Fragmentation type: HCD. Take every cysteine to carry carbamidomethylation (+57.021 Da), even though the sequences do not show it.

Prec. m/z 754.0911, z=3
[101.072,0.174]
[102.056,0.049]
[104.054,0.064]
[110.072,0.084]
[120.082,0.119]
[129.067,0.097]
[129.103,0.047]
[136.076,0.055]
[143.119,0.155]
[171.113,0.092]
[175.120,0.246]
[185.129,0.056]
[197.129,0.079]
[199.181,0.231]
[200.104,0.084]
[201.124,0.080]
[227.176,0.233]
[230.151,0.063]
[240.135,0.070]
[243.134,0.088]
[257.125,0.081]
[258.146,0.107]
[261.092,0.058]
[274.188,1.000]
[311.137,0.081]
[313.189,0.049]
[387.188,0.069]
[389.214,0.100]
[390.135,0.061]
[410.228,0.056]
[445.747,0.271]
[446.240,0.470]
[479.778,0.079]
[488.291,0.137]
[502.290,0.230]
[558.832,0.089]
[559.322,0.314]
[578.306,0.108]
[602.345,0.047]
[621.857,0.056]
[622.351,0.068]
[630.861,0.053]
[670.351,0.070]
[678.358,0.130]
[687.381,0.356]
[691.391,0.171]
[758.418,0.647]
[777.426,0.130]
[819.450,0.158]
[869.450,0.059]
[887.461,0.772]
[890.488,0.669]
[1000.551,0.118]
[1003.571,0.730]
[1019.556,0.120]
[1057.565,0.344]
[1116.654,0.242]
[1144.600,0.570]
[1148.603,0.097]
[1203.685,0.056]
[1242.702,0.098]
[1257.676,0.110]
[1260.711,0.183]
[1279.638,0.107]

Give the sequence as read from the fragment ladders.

At charge 3+, a precursor m/z of 754.0911 gives a neutral mass of 2259.251 Da.

y series read C-terminus first; origin at water plus a proton (19.018):
y1 175.120: +156.102 = R
y2 274.188: +99.068 = V
y3 389.214: +115.026 = D
y4 446.240: +57.026 = G
y5 559.322: +113.082 = L/I
y6 687.381: +128.059 = Q
y7 758.418: +71.037 = A
y8 887.461: +129.043 = E
y9 1000.551: +113.090 = L/I
y10 1057.565: +57.014 = G
y11 1144.600: +87.035 = S
y12 1257.676: +113.076 = L/I
Gap between the last y ion and the whole peptide (MH+): 1002.58 = an unresolved gap

From the N-terminus, the b series, with one proton (1.007) as its origin:
b ion 129.067: +128.060 = perhaps Q, or A + G (order unknown)
b ion 257.125: +128.058 = Q
b ion 578.306: +321.181 = an unresolved gap
b ion 691.391: +113.085 = L/I
b ion 819.450: +128.059 = Q
b ion 890.488: +71.038 = A
b ion 1003.571: +113.083 = L/I
b ion 1116.654: +113.083 = L/I
b ion 1203.685: +87.031 = S
b ion 1260.711: +57.026 = G

So far the sequence reads (128.060 Da)Q(321.181 Da)LQALLSGLEAQLGDVR, with masses in place of the unread parts. L = Leu or Ile.

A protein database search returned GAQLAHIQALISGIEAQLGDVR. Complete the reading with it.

128.060: GA, 128.059 by calculation
321.181: LAH, 321.180 by calculation
Its calculated mass is 2259.234 Da, and the precursor gives 2259.251.

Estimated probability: 99%
Identified fragments: y(1) at 175.120, y(2) at 274.188, y(3) at 389.214, y(4) at 446.240, y(5) at 559.322, y(6) at 687.381, y(7) at 758.418, y(8) at 887.461, y(9) at 1000.551, y(10) at 1057.565, y(11) at 1144.600, y(12) at 1257.676, b(2) at 129.067, b(3) at 257.125, b(6) at 578.306, b(7) at 691.391, b(8) at 819.450, b(8)++ at 410.228, b(9) at 890.488, b(9)++ at 445.747, b(10) at 1003.571, b(10)++ at 502.290, b(11) at 1116.654, b(11)++ at 558.832, b(12) at 1203.685, b(12)++ at 602.345, b(13) at 1260.711, b(13)++ at 630.861, y(6)-NH3 at 670.351, y(8)-H2O at 869.450, b(13)-H2O at 1242.702, b(13)-H2O++ at 621.857, b(13)-NH3++ at 622.351, a(2) at 101.072, internal GI-CO at 143.119, internal GI at 171.113, internal LA at 185.129, internal LI-CO at 199.181, internal AQ at 200.104, internal IS at 201.124, internal LI at 227.176, internal ISG-H2O at 240.135, internal IE at 243.134, internal ISG at 258.146, internal AQL at 313.189, internal SGIE at 387.188, imm E at 102.056, imm H at 110.072